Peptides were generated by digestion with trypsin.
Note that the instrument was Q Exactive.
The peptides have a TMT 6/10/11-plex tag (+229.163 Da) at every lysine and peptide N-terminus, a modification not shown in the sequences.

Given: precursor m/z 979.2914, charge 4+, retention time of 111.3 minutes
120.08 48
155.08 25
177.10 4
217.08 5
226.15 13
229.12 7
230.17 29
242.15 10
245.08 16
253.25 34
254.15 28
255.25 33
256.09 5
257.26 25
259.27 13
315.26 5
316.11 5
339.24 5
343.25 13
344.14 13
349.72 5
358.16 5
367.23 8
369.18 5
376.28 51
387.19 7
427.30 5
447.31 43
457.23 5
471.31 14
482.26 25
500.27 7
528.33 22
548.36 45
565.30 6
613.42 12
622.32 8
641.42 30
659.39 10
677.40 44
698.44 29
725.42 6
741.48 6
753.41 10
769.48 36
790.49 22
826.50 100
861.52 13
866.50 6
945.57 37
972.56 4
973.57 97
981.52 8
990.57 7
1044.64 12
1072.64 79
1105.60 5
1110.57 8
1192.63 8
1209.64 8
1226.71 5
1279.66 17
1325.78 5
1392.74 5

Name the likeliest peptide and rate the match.
IQGIGAGFVPGVLDTGLIDEVIQISSDEAIETAK
Confidence: 0.99
Other contenders: none

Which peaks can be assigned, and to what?
120.08 F immonium | 155.08 int PG | 217.08 int DT | 229.12 int LD | 230.17 cleaved tag | 242.15 int IQ | 245.08 int DE | 254.15 int VPG | 315.26 a1 | 316.11 int DEA | 343.25 b1 | 344.14 int DEV | 358.16 int IDE | 367.23 int PGVL | 376.28 y1 | 387.19 int LDTG | 447.31 y2 | 457.23 int IDEV | 471.31 b2 | 482.26 int PGVLD | 528.33 b3 | 548.36 y3 | 613.42 a4 | 641.42 b4 | 659.39 y4-H2O | 677.40 y4 | 698.44 b5 | 741.48 a6 | 769.48 b6 | 790.49 y5 | 826.50 b7 | 861.52 y6 | 945.57 a8 | 972.56 y7-H2O | 973.57 b8 | 990.57 y7 | 1044.64 a9 | 1072.64 b9 | 1105.60 y8 | 1192.63 y9 | 1226.71 b11 | 1279.66 y10 | 1325.78 b12 | 1392.74 y11

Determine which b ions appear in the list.
b1, b2, b3, b4, b5, b6, b7, b8, b9, b11 and b12.

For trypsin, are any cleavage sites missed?
No missed cleavages.